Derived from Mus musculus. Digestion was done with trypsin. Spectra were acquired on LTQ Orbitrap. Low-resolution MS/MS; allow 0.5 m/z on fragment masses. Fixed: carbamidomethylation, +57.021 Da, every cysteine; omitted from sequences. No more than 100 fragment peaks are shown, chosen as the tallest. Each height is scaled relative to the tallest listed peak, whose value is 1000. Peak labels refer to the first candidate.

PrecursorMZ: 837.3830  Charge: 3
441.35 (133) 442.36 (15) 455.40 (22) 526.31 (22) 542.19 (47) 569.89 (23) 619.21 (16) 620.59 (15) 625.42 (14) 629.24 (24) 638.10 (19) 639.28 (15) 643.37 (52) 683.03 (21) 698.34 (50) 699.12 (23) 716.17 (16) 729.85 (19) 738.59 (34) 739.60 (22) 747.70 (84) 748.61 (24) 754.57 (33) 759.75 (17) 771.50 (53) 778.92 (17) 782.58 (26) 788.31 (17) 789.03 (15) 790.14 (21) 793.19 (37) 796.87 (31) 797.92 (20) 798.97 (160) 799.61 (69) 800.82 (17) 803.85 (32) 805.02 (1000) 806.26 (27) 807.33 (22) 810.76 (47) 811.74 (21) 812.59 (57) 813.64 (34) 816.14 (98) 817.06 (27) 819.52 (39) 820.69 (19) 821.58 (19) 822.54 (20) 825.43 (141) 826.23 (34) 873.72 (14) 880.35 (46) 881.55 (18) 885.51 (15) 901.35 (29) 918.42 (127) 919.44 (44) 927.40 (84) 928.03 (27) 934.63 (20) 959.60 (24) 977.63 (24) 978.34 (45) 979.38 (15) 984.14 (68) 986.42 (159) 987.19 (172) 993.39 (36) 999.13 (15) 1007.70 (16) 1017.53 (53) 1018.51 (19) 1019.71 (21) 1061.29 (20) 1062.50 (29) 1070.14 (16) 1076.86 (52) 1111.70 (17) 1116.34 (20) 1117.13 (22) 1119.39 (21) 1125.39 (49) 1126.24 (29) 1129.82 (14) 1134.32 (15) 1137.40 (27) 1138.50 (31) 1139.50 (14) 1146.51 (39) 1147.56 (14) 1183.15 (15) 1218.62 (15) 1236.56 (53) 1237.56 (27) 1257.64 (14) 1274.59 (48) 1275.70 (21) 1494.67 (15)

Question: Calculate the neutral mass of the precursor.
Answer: Applying (m/z − 1.00728) × 3 yields 2509.127 Da.

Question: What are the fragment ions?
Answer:
* 455.40 = y(4)+
* 542.19 = y(5)+ +S
* 643.37 = y(6)+ +T
* 771.50 = y(7)+ +Q
* 918.42 = y(8)+ +F
* 1017.53 = y(9)+ +V
* 1146.51 = y(10)+ +E
* 1274.59 = y(11)+ +Q
* 816.14 = y(15)++
* 986.42 = y(18)++ +PED
* 880.35 = b(7)+
* 993.39 = b(8)+ +L
* 1137.40 = b(10)+ +SG
* 1236.56 = b(11)+ +V
* 796.87 = b(14)++ +QEV
* 1062.50 = b(9)-H2O+
* 1138.50 = b(11)-H3PO4+
* 569.89 = b(11)-H3PO4++
* 698.34 = b(13)-H3PO4++
* 747.70 = b(13)++ or b(14)-H3PO4++
* 805.02 = precursor-H3PO4+++
* 881.55 = b(7)+ isotope
* 919.44 = y(8)+ isotope
* 1018.51 = y(9)+ isotope
* 1139.50 = b(11)-H3PO4+ isotope
* 1147.56 = y(10)+ isotope
* 1237.56 = b(11)+ isotope
* 1275.70 = y(11)+ isotope

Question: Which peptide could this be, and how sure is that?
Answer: RSQS(+79.97)PEDLSGVQEVFQTSGHNK (85%); or RS(+79.97)QSPEDLSGVQEVFQTSGHNK (10%)